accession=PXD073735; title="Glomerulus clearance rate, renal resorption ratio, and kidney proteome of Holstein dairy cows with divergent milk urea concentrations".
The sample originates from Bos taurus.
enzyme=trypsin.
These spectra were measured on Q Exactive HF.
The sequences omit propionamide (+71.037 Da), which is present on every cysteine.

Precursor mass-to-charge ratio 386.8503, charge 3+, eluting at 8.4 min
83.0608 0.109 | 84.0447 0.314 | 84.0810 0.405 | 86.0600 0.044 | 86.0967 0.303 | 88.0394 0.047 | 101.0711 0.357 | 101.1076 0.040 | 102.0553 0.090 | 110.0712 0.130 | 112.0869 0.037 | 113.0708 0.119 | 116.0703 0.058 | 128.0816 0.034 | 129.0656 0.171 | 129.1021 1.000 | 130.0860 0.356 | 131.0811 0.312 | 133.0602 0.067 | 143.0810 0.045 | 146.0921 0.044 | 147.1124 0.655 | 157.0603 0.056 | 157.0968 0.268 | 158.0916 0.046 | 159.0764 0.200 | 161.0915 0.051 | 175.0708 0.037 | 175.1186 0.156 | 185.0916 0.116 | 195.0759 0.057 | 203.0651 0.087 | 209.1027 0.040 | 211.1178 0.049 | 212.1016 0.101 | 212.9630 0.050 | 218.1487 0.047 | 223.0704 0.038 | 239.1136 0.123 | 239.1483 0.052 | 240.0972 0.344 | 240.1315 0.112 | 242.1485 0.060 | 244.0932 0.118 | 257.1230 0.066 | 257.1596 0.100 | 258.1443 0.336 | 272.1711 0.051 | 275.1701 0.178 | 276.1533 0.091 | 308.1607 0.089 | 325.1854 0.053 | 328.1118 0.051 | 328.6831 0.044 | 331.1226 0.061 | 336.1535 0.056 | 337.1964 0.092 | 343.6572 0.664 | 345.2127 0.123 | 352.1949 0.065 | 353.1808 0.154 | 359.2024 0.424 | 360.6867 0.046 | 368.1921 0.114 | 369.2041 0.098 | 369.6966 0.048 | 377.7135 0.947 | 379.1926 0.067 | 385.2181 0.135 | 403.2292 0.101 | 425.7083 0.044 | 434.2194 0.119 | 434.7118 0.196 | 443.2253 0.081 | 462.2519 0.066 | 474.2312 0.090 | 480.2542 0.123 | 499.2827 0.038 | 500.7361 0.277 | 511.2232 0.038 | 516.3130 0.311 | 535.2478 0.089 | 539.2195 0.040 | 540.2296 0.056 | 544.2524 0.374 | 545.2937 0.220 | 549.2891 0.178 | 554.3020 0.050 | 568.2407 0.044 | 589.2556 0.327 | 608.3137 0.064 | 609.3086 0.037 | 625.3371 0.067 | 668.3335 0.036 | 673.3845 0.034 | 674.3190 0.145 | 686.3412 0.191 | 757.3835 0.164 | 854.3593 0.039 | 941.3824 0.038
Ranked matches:
#1 ASDQAHSSVEK [99%]
Formula: C46H75N15O20 | Monoisotopic mass: 1157.5313 Da | Explained intensity: 42% | Bond coverage: 9 of 10 | Precursor neutral mass: 1157.529 Da
Annotated peaks:
ion	m/z
imm E-H2O	84.0447
imm K-NH3	84.0810
imm D	88.0394
imm Q	101.0711
imm K	101.1076
imm E	102.0553
imm H	110.0712
y1-H2O	129.1021
y1-NH3	130.0860
a2	131.0811
y1	147.1124
b2	159.0764
y2-H2O	258.1443
y2	276.1533
int(SDQ)	331.1226
y7++	379.1926
y8-H2O++	434.2194
y8-NH3++	434.7118
y8++	443.2253
y4	462.2519
y9++	500.7361
y10-H2O++	535.2478
y10++	544.2524
y5	549.2891
y6-H2O	668.3335
y6	686.3412
y7	757.3835